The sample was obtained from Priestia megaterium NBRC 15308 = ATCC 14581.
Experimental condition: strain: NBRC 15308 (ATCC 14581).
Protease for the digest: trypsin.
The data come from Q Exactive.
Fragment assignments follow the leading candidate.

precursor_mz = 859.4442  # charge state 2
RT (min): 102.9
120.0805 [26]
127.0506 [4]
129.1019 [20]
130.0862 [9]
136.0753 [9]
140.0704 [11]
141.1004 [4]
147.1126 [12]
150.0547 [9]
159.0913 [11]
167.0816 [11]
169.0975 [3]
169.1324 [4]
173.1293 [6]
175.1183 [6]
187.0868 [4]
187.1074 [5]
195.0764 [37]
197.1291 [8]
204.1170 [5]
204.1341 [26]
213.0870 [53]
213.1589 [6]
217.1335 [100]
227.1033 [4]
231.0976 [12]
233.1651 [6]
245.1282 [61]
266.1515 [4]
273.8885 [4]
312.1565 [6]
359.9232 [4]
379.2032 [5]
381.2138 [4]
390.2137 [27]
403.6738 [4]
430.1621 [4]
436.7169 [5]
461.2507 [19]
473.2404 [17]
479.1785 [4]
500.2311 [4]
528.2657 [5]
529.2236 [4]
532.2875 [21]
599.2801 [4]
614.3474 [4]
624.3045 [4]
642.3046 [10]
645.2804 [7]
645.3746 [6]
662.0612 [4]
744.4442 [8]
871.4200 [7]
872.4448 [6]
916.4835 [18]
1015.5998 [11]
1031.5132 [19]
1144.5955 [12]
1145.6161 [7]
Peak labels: imm. F = 120.0805 | y1-18 = 129.1019 | y1-17 = 130.0862 | y1 = 147.1126 | imm. W = 159.0913 | y2-17 = 187.1074 | y2 = 204.1341 | b2-18 = 213.0870 | b2 = 231.0976 | b3-18 = 312.1565 | y3 = 390.2137 | y4 = 461.2507 | PFID internal = 473.2404 | y5 = 532.2875 | y6 = 645.3746 | y7 = 744.4442 | y9 = 916.4835 | y10 = 1031.5132 | y11 = 1144.5955
Top candidate: ETVPFIDGDVLAAWGK [0.99]
Modified residues: none
Chemical formula: C80H120N18O24
Share of listed intensity explained: 44%
Cleavages seen: 11 of 15
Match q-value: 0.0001
Neutral mass: 1716.874 Da
Order not shown by the fragments: E1-T2, V3-F5, G8-D9